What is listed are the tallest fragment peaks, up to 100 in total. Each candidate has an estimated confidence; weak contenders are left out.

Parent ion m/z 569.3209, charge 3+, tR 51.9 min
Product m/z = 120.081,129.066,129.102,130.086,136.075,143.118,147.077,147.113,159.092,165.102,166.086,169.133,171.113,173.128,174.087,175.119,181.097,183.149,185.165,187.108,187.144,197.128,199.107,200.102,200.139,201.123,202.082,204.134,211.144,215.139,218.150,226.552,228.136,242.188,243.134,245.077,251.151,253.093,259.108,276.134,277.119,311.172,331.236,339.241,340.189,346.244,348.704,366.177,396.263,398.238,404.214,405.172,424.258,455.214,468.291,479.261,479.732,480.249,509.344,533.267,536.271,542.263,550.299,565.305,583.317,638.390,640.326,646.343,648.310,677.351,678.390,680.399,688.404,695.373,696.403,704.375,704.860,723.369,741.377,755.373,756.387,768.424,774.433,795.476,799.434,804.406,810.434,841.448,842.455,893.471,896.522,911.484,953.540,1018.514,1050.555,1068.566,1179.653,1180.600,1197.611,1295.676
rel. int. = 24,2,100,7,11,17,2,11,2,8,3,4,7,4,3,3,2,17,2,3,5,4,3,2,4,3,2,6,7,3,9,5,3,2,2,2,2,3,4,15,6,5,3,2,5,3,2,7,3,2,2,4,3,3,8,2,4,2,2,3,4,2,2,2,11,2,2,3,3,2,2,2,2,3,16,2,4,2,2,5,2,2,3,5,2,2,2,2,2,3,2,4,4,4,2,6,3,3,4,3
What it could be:
* GIKPIEN[Deamidated]GTVIDHIAK (confident, 99%)
PTMs: deamidation on N7; Formula: C76H128N20O24; Calculated mass: 1704.9410 Da; Mass error: -0.1 ppm; Intensity explained: 52%; Cleavages seen: 14 of 15; Source protein: Aspartate carbamoyltransferase (Ferpe_0278, H9UA76); Neutral mass: 1704.941 Da
Fragment assignments: 129.102 y1-18; 130.086 y1-17; 143.118 a2; 147.113 y1; 171.113 b2; 200.139 y2-18; 201.123 y2-17; 218.150 y2; 331.236 y3; 339.241 int IKP; 340.189 y6-17(2+); 348.704 y6(2+); 366.177 int IDH; 396.263 b4; 398.238 y7(2+); 455.214 int PIEN[Deamidated]; 468.291 y4; 479.261 int IDHI; 509.344 b5; 565.305 y5-18; 583.317 y5; 638.390 b6; 678.390 y6-18; 695.373 y13-18(2+); 696.403 y6; 704.375 y13(2+); 768.424 y14(2+); 795.476 y7; 810.434 b8; 893.471 b9-18; 896.522 y8; 911.484 b9; 953.540 y9; 1050.555 y10-18; 1068.566 y10; 1197.611 y11

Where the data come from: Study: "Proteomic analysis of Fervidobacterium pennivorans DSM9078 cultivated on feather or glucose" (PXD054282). The sample was prepared from Fervidobacterium pennivorans DSM 9078. Sample conditions: strain: DSM 9078; genome: CP003260. Digestion enzyme: trypsin. The data come from Orbitrap Exploris 480.